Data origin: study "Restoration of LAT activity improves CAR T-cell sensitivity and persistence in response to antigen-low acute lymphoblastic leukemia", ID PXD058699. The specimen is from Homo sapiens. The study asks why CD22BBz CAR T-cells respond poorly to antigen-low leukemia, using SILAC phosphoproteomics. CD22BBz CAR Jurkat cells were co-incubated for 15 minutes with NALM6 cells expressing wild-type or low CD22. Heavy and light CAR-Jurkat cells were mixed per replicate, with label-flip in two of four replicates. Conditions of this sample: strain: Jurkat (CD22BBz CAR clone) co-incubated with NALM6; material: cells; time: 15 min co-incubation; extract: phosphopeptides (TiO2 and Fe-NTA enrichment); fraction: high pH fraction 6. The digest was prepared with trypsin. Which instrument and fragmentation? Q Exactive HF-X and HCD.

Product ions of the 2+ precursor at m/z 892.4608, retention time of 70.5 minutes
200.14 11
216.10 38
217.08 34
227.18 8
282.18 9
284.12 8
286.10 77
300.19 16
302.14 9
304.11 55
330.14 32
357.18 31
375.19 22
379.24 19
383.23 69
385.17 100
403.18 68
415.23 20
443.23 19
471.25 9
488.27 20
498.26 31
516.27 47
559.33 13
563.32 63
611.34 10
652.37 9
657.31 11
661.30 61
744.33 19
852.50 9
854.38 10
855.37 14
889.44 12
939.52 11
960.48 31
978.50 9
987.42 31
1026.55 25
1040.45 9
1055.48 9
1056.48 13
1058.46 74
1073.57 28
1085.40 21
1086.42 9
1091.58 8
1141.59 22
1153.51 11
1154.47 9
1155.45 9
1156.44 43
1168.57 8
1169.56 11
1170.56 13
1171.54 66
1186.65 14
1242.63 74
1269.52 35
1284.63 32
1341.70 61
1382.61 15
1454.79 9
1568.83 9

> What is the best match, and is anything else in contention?
SQNIVTDSSSLSAEAIR(+6) (confidence 99%)

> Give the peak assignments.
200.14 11 ?
216.10 38 b2
217.08 34 ?
227.18 8 ?
282.18 9 ?
284.12 8 ?
286.10 77 ?
300.19 16 ?
302.14 9 ?
304.11 55 ?
330.14 32 b3
357.18 31 ?
375.19 22 ?
379.24 19 ?
383.23 69 ?
385.17 100 ?
403.18 68 ?
415.23 20 ?
443.23 19 b4
471.25 9 ?
488.27 20 ?
498.26 31 ?
516.27 47 ?
559.33 13 ?
563.32 63 ?
611.34 10 ?
652.37 9 y6
657.31 11 ?
661.30 61 ?
744.33 19 ?
852.50 9 y8
854.38 10 ?
855.37 14 ?
889.44 12 ?
939.52 11 y9
960.48 31 ?
978.50 9 ?
987.42 31 ?
1026.55 25 y10
1040.45 9 ?
1055.48 9 ?
1056.48 13 ?
1058.46 74 ?
1073.57 28 ?
1085.40 21 ?
1086.42 9 ?
1091.58 8 ?
1141.59 22 y11
1153.51 11 ?
1154.47 9 ?
1155.45 9 ?
1156.44 43 ?
1168.57 8 ?
1169.56 11 ?
1170.56 13 ?
1171.54 66 ?
1186.65 14 ?
1242.63 74 y12
1269.52 35 ?
1284.63 32 ?
1341.70 61 y13
1382.61 15 ?
1454.79 9 y14
1568.83 9 y15

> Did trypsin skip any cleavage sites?
No.

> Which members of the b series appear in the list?
b2, b3 and b4.

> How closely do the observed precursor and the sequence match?
Theoretical m/z = 892.4600, thus error = +0.9 ppm.